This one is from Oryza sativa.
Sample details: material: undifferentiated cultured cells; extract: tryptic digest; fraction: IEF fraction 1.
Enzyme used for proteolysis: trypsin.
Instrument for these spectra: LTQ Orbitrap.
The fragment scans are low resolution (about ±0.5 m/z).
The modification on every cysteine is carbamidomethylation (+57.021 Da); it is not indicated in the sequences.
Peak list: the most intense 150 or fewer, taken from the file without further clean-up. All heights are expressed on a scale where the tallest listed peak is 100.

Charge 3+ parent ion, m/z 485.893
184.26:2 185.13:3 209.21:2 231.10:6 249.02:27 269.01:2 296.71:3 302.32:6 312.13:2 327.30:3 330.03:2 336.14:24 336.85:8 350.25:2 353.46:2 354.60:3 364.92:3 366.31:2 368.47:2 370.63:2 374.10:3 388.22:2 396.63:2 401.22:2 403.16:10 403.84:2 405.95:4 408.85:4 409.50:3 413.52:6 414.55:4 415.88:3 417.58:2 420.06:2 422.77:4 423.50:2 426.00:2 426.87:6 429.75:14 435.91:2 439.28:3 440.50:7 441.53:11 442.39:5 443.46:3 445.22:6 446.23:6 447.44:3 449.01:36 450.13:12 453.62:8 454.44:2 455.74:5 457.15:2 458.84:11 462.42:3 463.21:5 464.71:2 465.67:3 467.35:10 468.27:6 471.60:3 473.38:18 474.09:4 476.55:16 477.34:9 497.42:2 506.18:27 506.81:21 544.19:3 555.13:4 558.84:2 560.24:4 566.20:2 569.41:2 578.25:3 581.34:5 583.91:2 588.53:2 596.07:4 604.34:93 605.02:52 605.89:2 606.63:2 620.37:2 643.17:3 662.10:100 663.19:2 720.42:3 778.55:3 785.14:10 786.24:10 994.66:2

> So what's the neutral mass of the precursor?
Neutral mass: 1454.657 Da; formula: (m/z − 1.00728) × 3.

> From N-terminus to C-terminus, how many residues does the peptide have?
The peptide is 13 residues long.

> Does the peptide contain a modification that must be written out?
None to report.

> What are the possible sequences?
{"RKADEAPQDPVDD": "98%"}

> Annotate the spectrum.
249.02: y2, 336.14: b6(2+), 441.53: b12(3+), 445.22: y4, 449.01: b8(2+), 506.18: b9(2+), 560.24: y5, 604.34: b11(2+), 662.10: b12(2+), 785.14: y7

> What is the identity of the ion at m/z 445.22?
Ion: y4. m/z: 445.22. Corresponds to the last 4 residues (PVDD), charge 1+.

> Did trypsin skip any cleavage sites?
Missed sites: 2, after R1 and K2.

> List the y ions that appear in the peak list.
y2, y4, y5 and y7.